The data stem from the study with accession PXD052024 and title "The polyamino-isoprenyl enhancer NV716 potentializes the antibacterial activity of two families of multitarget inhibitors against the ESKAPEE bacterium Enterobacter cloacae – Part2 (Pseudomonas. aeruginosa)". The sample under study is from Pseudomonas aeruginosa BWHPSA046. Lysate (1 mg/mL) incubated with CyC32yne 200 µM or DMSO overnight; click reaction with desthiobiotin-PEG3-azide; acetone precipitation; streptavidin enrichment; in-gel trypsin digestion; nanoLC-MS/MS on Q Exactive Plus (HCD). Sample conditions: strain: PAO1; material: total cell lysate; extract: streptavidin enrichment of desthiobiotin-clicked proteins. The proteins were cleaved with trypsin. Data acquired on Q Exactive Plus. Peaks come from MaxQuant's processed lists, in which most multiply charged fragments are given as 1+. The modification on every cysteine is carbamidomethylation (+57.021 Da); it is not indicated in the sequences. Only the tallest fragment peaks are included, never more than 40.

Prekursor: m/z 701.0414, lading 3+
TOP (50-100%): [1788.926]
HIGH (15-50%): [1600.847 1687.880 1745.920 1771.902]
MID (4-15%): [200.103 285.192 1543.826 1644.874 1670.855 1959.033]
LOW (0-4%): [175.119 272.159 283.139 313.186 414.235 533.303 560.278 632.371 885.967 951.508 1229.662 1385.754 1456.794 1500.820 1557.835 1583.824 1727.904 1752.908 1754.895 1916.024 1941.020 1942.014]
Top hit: AAGITSGSARPNSQK(carb)VGTVTR
Probability correct: 0.40
Could also be: n/a
Annotation:
175.119  y1
200.103  b3
272.159  int(GIT)
285.192  a4
313.186  b4
414.235  b5
533.303  y5
632.371  y6
885.967  y17-H2O^2
951.508  y18^2
1229.662  y11
1385.754  y12
1456.794  y13
1543.826  y14
1583.824  y15-NH3
1600.847  y15
1670.855  y16-NH3
1687.880  y16
1771.902  y17-NH3
1788.926  y17
1941.020  y19-H2O
1942.014  y19-NH3
1959.033  y19